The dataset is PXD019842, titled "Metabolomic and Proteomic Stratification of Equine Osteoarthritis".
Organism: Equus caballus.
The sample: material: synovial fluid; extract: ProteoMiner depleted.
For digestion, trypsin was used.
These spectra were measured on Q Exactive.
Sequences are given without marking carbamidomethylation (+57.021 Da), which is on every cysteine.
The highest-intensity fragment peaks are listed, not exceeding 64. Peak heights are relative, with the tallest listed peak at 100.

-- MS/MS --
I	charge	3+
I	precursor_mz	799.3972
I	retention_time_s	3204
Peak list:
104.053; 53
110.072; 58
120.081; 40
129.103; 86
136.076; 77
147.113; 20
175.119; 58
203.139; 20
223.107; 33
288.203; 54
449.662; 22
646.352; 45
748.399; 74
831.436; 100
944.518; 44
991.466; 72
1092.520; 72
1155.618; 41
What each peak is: y1 +R 175.119 | y2 +I 288.203 | y5 +TQE 646.352 | y7 +GQ 831.436 | y8 +C 991.466 | y9 +T 1092.520 | b6 748.399 | b8 +PV 944.518 | b11-H2O 1155.618 | a2 223.107 | M immonium 104.053 | Y immonium 136.076
Candidate sequences:
1. SYVRLEPVAGTMTCGQTQEIR	90%
Modifications: only the fixed ones; Formula: C100H166N30O34S2; Taxon: Equus caballus